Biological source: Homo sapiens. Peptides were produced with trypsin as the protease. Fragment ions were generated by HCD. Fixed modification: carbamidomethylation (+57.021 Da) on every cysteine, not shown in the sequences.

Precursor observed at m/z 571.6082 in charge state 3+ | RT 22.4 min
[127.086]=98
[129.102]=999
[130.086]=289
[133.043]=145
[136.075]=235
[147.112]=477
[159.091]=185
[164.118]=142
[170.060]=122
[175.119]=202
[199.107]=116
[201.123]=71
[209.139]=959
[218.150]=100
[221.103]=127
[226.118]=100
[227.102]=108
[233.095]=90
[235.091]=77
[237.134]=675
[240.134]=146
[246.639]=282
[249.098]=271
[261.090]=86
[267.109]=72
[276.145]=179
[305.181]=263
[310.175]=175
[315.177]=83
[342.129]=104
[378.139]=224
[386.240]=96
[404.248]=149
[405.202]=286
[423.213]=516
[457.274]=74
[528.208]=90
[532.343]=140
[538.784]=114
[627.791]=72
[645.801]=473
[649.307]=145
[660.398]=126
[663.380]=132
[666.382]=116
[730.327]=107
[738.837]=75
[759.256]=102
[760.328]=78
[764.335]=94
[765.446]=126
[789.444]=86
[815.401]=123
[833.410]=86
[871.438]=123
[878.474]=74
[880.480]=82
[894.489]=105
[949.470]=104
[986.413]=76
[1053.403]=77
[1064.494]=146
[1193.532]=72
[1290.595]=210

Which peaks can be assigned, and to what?
147.11: y1, 218.15: y2, 305.18: y3, 404.25: y4, 532.34: y5, 660.40: y6, 789.44: y7, 949.47: y8, 1064.49: y9, 1193.53: y10, 1290.60: y11, 645.80: y11^2, 738.84: y12^2, 237.13: b2, 423.21: b3, 649.31: b5, 764.34: b6, 1053.40: b8, 129.10: y1-H2O, 130.09: y1-NH3, 201.12: y2-NH3, 386.24: y4-H2O, 730.33: y12-NH3^2, 405.20: b3-H2O, 209.14: a2, 199.11: internal PE-CO, 227.10: internal PE, 342.13: internal PED, 528.21: internal WPED, 759.26: internal PEDCEQ, 133.04: C(cam) immonium, 159.09: W immonium

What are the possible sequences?
HVWPEDCEQKVSAK, probability 0.99

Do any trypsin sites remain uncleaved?
Missed after K10; count 1.